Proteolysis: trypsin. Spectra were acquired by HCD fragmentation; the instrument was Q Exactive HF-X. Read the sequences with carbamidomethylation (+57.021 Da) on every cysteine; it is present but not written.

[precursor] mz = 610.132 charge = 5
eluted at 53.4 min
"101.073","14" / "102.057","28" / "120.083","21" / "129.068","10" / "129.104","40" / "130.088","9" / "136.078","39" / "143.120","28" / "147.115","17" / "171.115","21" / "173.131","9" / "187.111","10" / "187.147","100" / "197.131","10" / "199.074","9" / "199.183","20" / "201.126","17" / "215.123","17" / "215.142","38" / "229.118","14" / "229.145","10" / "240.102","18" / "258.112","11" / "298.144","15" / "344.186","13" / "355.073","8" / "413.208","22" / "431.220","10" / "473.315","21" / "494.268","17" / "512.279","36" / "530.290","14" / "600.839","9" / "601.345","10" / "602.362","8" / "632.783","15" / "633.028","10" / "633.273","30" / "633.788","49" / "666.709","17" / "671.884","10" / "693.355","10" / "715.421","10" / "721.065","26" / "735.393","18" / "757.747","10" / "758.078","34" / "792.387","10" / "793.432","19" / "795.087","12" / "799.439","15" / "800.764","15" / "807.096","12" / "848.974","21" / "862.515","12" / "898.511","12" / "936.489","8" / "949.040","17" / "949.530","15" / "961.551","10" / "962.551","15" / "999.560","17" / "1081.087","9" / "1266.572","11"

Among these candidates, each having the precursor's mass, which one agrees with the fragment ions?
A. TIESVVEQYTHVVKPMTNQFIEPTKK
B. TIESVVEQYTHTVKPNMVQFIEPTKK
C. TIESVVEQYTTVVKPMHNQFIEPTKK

C
Match counts for b and y ions: 15 for A, 15 for B and 18 for C.

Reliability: 0.99
Peaks accounted for:
m/z 101.07: immonium Q
m/z 102.06: immonium E
m/z 120.08: immonium F
m/z 129.10: y1-H2O
m/z 130.09: y1-NH3
m/z 136.08: immonium Y
m/z 147.12: y1
m/z 173.13: internal TV-CO
m/z 187.11: internal SV
m/z 187.15: a2
m/z 197.13: b2-H2O
m/z 201.13: internal TV
m/z 215.14: b2
m/z 240.10: internal EQ-H2O
m/z 258.11: internal EQ
m/z 344.19: b3
m/z 413.21: b4-H2O
m/z 431.22: b4
m/z 473.32: y4
m/z 512.28: b5-H2O
m/z 530.29: b5
m/z 602.36: y5
m/z 633.03: y16^3
m/z 666.71: y17^3
m/z 721.07: y18^3
m/z 735.39: y12^2
m/z 799.44: y13^2
m/z 848.97: y14^2
m/z 862.52: y7
m/z 898.51: y15^2
m/z 949.04: y16^2
m/z 999.56: y17^2
m/z 1081.09: y18^2